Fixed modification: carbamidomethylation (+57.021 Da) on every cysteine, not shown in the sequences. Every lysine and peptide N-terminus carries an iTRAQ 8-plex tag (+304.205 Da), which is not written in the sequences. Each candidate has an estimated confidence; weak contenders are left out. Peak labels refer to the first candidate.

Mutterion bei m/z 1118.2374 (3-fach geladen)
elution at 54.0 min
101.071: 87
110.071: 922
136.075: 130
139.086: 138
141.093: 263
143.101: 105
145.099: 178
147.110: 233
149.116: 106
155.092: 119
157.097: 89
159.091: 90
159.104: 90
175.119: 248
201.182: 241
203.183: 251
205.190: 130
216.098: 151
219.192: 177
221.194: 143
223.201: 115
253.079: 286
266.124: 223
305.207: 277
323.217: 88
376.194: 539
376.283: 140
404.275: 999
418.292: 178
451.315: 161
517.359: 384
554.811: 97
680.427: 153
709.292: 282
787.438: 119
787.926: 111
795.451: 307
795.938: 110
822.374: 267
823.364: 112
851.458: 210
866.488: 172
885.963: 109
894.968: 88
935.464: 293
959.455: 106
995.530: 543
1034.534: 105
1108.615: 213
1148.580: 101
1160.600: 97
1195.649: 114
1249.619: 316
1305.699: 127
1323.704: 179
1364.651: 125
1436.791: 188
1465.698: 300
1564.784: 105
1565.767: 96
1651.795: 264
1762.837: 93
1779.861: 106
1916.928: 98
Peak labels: y(1) +R at 175.119, y(3) +NS at 376.194, y(6) +SMD at 709.292, y(7) +L at 822.374, y(8) +I at 935.464, y(9) +V at 1034.534, y(10) +N at 1148.580, y(11) +T at 1249.619, y(12) +D at 1364.651, y(13) +T at 1465.698, y(14) +V at 1564.784, y(15) +S at 1651.795, y(16) +Q at 1779.861, y(17) +H at 1916.928, b(1) +V at 404.275, b(2) +L at 517.359, b(3) +Y at 680.427, b(4) +D at 795.451, b(5) +A at 866.488, b(6) +E at 995.530, b(7) +I at 1108.615, b(8) +S at 1195.649, b(9) +Q at 1323.704, b(10) +I at 1436.791, b(11)^2 +H at 787.438, b(12)^2 +Q at 851.458, b(13)^2 +S at 894.968, y(16)-NH3 at 1762.837, b(9)-H2O at 1305.699, b(13)-H2O^2 at 885.963, a(1) at 376.283, int. SQ at 216.098, int. HQ at 266.124, imm. Q at 101.071, imm. H at 110.071, imm. Y at 136.075
Peptide candidates:
  VLYDAEISQIHQSVTDTNVILSMDNSR	near certain, 99%
Elemental formula: C136[13C]7H234N39[15N]O50S | Explained intensity: 68% | Order not shown by the fragments: S22-D24, N25-S26

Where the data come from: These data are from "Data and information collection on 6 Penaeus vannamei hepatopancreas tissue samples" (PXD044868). The sample comes from Penaeus vannamei. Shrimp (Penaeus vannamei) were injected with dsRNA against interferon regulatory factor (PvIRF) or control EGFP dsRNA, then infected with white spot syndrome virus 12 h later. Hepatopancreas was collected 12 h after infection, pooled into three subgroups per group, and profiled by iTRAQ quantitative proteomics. Sample conditions: material: hepatopancreas; treatment: white spot syndrome virus infection; time: 12 h post infection. Peptides were produced with trypsin as the protease. Data acquired on Q Exactive HF.